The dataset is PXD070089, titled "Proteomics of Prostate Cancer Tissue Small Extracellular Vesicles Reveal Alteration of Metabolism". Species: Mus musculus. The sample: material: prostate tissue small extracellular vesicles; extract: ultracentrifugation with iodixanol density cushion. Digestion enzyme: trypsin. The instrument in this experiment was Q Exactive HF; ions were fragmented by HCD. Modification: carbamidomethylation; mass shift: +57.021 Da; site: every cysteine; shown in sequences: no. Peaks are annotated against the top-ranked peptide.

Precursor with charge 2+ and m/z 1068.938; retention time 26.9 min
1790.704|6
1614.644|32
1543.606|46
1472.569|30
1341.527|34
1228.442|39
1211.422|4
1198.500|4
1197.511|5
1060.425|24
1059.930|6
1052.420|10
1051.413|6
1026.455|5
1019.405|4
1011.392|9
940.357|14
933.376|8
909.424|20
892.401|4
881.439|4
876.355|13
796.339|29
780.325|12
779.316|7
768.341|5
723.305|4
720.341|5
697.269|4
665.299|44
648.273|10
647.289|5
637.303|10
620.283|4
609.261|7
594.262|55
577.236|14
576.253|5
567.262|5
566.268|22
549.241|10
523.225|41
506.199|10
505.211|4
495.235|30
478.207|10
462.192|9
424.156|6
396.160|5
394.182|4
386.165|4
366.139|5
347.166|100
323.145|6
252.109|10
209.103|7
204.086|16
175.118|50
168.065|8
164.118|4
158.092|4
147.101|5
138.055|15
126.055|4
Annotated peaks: 347.166: y3; 594.262: b6; 175.118: y1; 1543.606: y14; 665.299: b7; 523.225: b5; 1228.442: y11; 1341.527: y12; 1614.644: y15; 1472.569: y13; 796.339: b8; 1060.425: precursor-NH3 2+; 566.268: a6; 909.424: b9; 577.236: b6-NH3; 940.357: y8; 876.355: y16 2+; 780.325: y7; 252.109: internal NH; 648.273: b7-NH3; 506.199: b5-NH3; 1052.420: b10-NH3; 637.303: a7; 1011.392: y9; 462.192: y4; 933.376: y17 2+; 209.103: internal HA; 779.316: b8-NH3; 609.261: y5; 1059.930: precursor-H2O 2+; 424.156: internal GDNH; 323.145: internal NHA; 1790.704: b17; 576.253: b6-H2O; 1197.511: b12; 768.341: a8; 647.289: b7-H2O; 394.182: internal NHAA; 1019.405: y19 2+; 723.305: y6; 892.401: b9-NH3; 1211.422: y11-NH3; 505.211: b5-H2O; 158.092: y1-NH3; 386.165: b4
Rank 1: VGDNHAAMLCGACGNFDGDR
ID confidence: almost certain
Formula: C84H129N29O31S3 | Theoretical neutral mass: 2135.8571 Da | Cleavages seen: 16 of 19 | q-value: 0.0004 | Source protein: Mucin-2 (Fcgbpl1, E9PVG8) | Residues: 2536-2555 | Residues whose order the peaks leave open: G2-D3, C10-G11, G18-D19